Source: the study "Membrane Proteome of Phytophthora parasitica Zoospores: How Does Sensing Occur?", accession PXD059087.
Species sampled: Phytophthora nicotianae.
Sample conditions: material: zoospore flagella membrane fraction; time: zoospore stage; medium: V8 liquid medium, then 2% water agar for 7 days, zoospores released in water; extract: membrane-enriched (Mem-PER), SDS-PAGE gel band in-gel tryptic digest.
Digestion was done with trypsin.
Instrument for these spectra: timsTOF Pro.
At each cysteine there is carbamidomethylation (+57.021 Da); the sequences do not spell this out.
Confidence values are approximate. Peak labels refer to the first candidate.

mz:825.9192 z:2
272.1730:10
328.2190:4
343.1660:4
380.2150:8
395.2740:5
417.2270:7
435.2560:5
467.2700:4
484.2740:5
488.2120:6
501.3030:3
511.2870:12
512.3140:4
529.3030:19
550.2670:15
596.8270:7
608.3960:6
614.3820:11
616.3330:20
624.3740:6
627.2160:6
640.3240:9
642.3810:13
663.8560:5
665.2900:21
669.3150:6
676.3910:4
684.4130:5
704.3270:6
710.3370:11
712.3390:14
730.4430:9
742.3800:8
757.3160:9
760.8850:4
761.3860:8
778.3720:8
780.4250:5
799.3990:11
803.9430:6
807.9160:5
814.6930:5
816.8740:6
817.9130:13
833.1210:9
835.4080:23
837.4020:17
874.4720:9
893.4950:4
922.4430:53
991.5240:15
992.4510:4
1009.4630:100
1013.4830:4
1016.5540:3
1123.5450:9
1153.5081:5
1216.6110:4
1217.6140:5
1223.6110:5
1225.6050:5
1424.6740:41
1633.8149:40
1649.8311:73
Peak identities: y2 (272.1730); y3-H2O (417.2270); a5 (501.3030); b5-H2O (511.2870); b5 (529.3030); y4 (550.2670); b6-H2O (624.3740); b6 (642.3810); y5 (665.2900); y12 2+ (669.3150); y13-NH3 2+ (704.3270); y6 (778.3720); y7 (835.4080); y8 (922.4430); y9-NH3 (992.4510); y9 (1009.4630); b12 (1216.6110); b12 isotope (1217.6140); y11 (1223.6110); y13 (1424.6740)
Sequence: LISNTLSSGLDDYPR [high, 99%]
Formula: C71H115N19O26
Error: -1.3 ppm
Cleavages seen: 12 of 14
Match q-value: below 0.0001
Precursor neutral mass: 1649.824 Da